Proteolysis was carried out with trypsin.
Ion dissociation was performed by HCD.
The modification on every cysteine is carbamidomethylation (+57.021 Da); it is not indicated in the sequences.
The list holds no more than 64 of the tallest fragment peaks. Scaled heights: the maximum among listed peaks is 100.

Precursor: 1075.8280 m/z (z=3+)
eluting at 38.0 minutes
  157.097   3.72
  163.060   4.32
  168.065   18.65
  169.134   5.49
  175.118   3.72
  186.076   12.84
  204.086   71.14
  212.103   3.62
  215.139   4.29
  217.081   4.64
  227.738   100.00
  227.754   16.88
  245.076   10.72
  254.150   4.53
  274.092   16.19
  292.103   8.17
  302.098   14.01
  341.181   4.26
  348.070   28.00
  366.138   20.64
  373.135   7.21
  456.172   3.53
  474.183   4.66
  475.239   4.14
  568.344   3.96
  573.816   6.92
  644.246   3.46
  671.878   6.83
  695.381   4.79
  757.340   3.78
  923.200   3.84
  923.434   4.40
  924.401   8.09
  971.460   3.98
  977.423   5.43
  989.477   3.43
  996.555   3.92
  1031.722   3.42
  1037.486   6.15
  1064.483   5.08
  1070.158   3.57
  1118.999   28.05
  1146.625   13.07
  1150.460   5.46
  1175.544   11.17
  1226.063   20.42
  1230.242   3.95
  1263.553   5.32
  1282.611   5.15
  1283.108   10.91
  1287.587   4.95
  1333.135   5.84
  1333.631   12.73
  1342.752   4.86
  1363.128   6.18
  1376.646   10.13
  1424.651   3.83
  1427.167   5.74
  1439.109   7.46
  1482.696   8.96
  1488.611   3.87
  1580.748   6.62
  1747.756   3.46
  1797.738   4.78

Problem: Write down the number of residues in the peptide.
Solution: The peptide has 29 residues.

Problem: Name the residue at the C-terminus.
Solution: R, that is, arginine.

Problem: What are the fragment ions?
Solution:
  175.118 y1 +R
  924.401 y7
  1037.486 y8 +L
  1287.587 y10 +SY
  1424.651 y11 +H
  1797.738 y14 +EDE
  977.423 y16++ +GV
  1118.999 y19++ +SPV
  1175.544 y20++ +L
  1226.063 y21++ +T
  1282.611 y22++ +L
  1333.135 y23++ +T
  1376.646 y24++ +S
  1427.167 y25++ +T
  245.076 b2 +DE
  302.098 b3 +G
  373.135 b4 +A
  474.183 b5 +T
  989.477 b10
  1482.696 y27-NH3++
  456.172 b5-H2O
  644.246 b7-H2O
  757.340 b8-H2O
  971.460 b10-H2O
  217.081 a2
  1070.158 precursor-NH3+++
  254.150 int(PVG)
  341.181 int(SPVG)
  1283.108 y22++ M+1
  1333.631 y23++ M+1

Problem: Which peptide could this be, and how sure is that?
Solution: DEGATSTLTLSPVGVEDEHSYLCTVTCQR
Confidence: confident
Next best: none

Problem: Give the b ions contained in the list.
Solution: b2, b3, b4, b5 and b10.

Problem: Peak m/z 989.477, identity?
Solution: At m/z 989.477: b10, corresponding to the first 10 residues (DEGATSTLTL), charge 1+.

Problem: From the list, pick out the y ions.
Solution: y1, y7, y8, y10, y11, y14, y16, y19, y20, y21, y22, y23, y24 and y25.

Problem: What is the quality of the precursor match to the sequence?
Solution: Calculated m/z 1075.8273 implies an error of +0.6 ppm.